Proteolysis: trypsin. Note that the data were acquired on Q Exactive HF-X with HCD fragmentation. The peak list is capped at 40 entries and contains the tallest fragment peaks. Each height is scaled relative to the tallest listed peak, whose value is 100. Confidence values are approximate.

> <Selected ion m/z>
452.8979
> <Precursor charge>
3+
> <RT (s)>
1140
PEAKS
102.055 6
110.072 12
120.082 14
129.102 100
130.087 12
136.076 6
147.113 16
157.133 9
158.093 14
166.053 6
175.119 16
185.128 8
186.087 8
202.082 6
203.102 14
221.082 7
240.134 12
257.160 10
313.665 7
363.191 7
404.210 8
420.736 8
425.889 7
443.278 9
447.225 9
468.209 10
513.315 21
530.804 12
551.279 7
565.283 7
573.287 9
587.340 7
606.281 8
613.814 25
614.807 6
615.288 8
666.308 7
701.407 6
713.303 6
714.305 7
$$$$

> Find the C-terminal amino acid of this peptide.
Lysine (K)

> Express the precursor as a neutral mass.
Mass (neutral) 1355.672 Da, computed as (m/z − 1.00728) × 3.

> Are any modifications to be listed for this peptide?
Yes (oxidation on M10).

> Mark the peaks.
129.102 -> y1-18 | 147.113 -> y1 | 120.082 -> F immonium | 240.134 -> b2-17 | 130.087 -> y1-17 | 257.160 -> b2 | 468.209 -> y4 | 447.225 -> p-17(3+) | 606.281 -> y10-17(2+) | 404.210 -> y4-64 | 615.288 -> y5 | 551.279 -> y5-64 | 363.191 -> b6-17(2+) | 666.308 -> y6-64 | 614.807 -> y10(2+) | 102.055 -> E immonium

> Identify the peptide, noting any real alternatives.
KQLEKDFSSM[+15.9949]K (confidence 99%)

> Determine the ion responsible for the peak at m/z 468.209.
The ion y4 gives the peak at m/z 468.209; it corresponds to the last 4 residues (SSMK), charge 1+.

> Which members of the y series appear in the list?
y1, y4, y5 and y10.